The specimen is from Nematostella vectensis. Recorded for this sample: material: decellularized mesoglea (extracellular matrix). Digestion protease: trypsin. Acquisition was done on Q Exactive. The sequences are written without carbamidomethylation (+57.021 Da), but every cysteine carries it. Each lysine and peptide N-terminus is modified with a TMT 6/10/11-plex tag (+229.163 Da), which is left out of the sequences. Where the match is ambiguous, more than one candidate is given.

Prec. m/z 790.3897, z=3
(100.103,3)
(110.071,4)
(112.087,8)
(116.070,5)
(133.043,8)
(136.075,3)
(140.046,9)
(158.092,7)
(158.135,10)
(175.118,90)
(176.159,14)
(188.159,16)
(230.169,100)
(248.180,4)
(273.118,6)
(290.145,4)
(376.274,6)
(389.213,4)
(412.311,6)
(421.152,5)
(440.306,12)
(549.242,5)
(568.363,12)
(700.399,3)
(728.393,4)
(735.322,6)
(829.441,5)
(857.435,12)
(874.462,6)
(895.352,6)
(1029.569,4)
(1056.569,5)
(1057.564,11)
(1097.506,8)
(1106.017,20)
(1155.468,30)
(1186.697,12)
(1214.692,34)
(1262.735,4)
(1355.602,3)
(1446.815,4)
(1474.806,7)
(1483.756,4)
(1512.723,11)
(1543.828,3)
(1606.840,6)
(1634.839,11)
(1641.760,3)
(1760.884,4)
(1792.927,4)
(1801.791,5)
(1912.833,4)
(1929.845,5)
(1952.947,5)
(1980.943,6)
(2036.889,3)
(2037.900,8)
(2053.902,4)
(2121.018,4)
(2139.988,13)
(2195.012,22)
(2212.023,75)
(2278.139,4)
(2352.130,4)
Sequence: HTKLDEEYCWCVDR, probability 90%
PTMs: only the fixed ones
Chemical formula: C97[13C]8H159N25[15N]2O31S2
Monoisotopic mass: 2368.1346 Da
Intensity explained: 38%
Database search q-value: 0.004
Organism: Nematostella vectensis
Residues the ladder does not order: H1-Y8
Peak labels:
175.118,y(1)
290.145,y(2)
389.213,y(3)
549.242,y(4)
735.322,y(5)
895.352,y(6)
1980.943,b(11)
2195.012,b(13)
158.092,y(1)-17
273.118,y(2)-17
110.071,immonium H
112.087,immonium R-17
133.043,immonium C(cam)
136.075,immonium Y
230.169,tag ion